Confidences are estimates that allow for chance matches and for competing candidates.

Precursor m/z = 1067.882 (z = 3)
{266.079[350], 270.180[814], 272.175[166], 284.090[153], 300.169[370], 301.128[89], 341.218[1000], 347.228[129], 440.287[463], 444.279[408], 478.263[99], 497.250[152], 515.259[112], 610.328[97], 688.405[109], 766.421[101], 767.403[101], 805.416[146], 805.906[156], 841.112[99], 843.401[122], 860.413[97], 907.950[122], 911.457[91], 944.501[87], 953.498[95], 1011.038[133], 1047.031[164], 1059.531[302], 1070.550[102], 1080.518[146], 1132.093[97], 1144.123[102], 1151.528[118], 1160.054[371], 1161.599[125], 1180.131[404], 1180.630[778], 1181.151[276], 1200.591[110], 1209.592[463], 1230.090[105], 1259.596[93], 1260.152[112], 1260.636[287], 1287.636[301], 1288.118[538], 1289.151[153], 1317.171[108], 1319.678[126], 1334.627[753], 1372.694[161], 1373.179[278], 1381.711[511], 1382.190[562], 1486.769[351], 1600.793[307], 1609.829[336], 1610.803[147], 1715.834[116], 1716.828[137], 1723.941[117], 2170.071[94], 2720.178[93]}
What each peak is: y3 = 347.228 | y4 = 478.263 | y10 = 1161.599 | y14 = 1600.793 | y16 2+ = 907.950 | y21 2+ = 1160.054 | y22 2+ = 1209.592 | y24 2+ = 1287.636 | b2 = 300.169 | b4 = 515.259 | b14 = 1486.769 | b16 = 1715.834 | y12-NH3 = 1372.694 | y21-NH3 2+ = 1151.528 | y22-H2O 2+ = 1200.591 | b4-H2O = 497.250 | b5-H2O = 610.328 | b7-H2O = 766.421 | b7-NH3 = 767.403 | a2 = 272.175 | internal LGV = 270.180 | b16 isotope = 1716.828
Peptide: LWNTLGVVC(cam)GSSLVDNPDLSQHAFIMSIK [0.90]
PTMs: carbamidomethylation on C9
Formula: C142H225N37O43S2
Bond coverage: 12 of 28
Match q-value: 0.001
Protein match: Tetratricopeptide repeat protein 37 (NEMVEDRAFT_v1g116212, A7SF84)
Species: Nematostella vectensis
Measured neutral mass: 3200.624 Da
Residues whose order the peaks leave open: L1-W2, N3-T4, G6-V7, C9-L13, P17-L19, S20-I25, S27-K29

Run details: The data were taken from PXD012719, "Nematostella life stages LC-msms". The biological source of the sample is Nematostella vectensis. Digestion was done with trypsin. For these measurements the instrument was Q Exactive and fragmentation was done by HCD.